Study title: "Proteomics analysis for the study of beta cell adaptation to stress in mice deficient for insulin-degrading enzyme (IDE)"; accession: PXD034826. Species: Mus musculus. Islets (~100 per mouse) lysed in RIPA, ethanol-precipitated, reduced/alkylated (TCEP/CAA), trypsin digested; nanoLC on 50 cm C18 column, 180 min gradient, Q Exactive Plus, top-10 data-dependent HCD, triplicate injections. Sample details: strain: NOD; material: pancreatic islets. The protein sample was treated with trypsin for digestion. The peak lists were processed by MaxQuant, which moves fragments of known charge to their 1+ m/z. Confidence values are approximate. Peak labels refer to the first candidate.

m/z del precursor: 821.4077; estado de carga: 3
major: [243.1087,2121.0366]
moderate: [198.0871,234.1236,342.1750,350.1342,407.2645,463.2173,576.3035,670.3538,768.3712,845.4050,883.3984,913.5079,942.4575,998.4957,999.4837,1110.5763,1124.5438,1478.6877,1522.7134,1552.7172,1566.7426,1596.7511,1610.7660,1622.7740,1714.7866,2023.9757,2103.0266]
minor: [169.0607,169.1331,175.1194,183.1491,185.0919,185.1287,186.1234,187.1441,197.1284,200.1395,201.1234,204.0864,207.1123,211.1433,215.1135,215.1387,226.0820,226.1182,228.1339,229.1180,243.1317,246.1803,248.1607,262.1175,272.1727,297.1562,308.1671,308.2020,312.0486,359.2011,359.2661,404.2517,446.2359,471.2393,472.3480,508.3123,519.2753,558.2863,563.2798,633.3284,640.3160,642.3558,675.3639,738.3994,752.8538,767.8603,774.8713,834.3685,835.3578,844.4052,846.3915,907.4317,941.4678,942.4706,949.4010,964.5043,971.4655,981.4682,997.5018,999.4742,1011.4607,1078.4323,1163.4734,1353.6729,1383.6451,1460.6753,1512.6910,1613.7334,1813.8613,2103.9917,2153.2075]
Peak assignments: y1 at 175.12 | y2 at 272.17 | y3 at 359.20 | y4 at 446.24 | y6 at 640.32 | y7 at 768.37 | y8 at 883.40 | y9 at 1011.46 | y10 at 1124.54 | y12 at 1383.65 | y13 at 1512.69 | y14 at 1613.73 | y15 at 1714.79 | y16 at 1813.86 | y16²⁺ at 907.43 | y18 at 2023.98 | y19 at 2121.04 | y20²⁺ at 1110.58 | b2 at 243.11 | b3 at 342.18 | b19 at 2103.99 | y19-H2O at 2103.03 | b2-NH3 at 226.08 | a2 at 215.11 | internal-VP-CO at 169.13 | internal-PL-CO at 183.15 | internal-SP at 185.09 | internal-VP at 197.13 | internal-QV-CO at 200.14 | internal-VT at 201.12 | internal-PL at 211.14 | internal-QV at 228.13 | internal-VPPL at 407.26 | internal-PPLVT at 508.31
Peptide call: [Carbamidomethyl]-GQVPPLVTTEC[Carbamidomethyl]VIQDQGHSSPR
Chance of being right: 70%
Precursor neutral mass: 2461.201 Da